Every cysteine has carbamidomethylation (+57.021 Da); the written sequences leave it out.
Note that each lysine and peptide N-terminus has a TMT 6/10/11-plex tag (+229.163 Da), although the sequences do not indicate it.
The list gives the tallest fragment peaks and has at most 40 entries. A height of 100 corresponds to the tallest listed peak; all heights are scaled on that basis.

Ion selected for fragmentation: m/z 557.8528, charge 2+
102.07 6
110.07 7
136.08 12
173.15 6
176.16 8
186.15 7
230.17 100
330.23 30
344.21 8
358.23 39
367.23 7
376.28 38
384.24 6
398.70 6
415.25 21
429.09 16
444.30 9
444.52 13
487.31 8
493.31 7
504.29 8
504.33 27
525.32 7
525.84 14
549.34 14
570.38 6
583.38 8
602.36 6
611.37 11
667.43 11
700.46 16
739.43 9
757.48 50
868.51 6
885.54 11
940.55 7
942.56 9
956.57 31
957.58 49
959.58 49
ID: NAGPGIK - tentative
Precursor neutral mass: 1113.691 Da
Assignments: intact tag (230.17), b_1 (344.21), y_1 (376.28), b_2 (415.25), parent-NH3++ (549.34), y_5 (700.46), b_6 (739.43)

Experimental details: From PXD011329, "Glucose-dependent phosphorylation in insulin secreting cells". Sample origin: Rattus norvegicus. Sample details: strain: INS-1E; material: cell lysate; medium: Krebs-Ringer bicarbonate HEPES buffer; multiplexed conditions: high glucose 16.7 mM and low glucose 2.5 mM at 5, 30 and 60 min. Digestion: trypsin. MS used: LTQ Orbitrap Elite.